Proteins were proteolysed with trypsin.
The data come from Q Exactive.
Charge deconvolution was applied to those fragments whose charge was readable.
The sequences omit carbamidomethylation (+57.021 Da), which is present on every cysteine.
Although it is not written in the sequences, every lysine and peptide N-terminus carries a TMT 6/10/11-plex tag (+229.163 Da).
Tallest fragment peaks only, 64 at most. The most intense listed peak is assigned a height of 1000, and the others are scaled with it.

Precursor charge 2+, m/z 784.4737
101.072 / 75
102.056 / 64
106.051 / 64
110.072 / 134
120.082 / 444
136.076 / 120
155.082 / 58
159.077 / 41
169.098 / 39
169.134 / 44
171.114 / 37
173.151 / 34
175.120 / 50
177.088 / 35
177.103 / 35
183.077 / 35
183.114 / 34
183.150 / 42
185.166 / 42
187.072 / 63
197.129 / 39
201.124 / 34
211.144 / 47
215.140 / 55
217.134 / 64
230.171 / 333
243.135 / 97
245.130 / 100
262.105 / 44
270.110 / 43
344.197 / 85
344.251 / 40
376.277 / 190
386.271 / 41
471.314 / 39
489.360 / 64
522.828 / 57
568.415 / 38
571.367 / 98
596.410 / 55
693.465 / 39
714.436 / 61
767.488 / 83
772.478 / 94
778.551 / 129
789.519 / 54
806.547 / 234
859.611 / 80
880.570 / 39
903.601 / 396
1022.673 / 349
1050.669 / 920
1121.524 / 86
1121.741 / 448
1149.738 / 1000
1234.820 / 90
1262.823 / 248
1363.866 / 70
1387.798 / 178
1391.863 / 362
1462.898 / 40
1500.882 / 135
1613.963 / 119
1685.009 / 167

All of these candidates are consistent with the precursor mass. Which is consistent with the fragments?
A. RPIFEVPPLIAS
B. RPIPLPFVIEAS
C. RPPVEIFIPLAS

Option B: RPIPLPFVIEAS. Looking at matched b and y ions, we get 6 for A, 12 for B and 5 for C.

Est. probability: 0.99
Fragment matches:
- 1149.738: b8
- 1050.669: b7
- 1121.741: a8
- 120.082: F immonium
- 903.601: b6
- 1391.863: b10
- 1022.673: a7
- 230.171: whole tag
- 1262.823: b9
- 806.547: b5
- 778.551: a5
- 245.130: internal PF
- 243.135: internal IE
- 1234.820: a9
- 344.197: internal PFV
- 1363.866: a10
- 106.051: y1
- 217.134: internal PF-CO
- 102.056: E immonium
- 596.410: b3
- 215.140: internal IE-CO
- 789.519: b5-NH3
- 211.144: internal PI
- 183.150: internal PI-CO
- 386.271: b1
- 159.077: y2-H2O
- 1462.898: b11
- 693.465: b4
- 568.415: a3
- 177.088: y2